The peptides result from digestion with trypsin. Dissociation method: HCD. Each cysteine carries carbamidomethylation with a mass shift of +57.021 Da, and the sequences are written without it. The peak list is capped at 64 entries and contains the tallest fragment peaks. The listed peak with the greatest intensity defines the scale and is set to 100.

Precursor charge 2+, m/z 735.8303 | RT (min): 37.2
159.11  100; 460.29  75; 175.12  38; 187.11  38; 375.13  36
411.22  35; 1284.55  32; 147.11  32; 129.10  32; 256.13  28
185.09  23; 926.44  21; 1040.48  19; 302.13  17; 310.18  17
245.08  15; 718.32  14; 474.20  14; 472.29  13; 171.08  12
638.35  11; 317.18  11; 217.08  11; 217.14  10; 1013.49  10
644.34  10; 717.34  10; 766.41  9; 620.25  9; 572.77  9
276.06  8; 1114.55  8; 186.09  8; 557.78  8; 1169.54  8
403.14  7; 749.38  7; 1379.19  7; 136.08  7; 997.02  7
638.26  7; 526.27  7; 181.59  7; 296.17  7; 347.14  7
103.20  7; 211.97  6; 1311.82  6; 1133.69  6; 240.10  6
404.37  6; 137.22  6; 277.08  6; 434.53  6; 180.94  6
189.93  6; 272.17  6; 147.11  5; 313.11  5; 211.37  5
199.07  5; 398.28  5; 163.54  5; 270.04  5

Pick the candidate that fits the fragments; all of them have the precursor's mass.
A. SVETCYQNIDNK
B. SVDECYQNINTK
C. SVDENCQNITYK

SVDENCQNITYK, option C.

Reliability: 99%
What each peak is:
ion	m/z
y1+	147.11
y2+	310.18
y3+	411.22
y5+	638.35
y6+	766.41
y7+	926.44
y8+	1040.48
y10+	1284.55
b2+	187.11
b3+	302.13
y1-H2O+	129.10
y6-NH3+	749.38
a2+	159.11
internal-NCQ	403.14
imm(Y)	136.08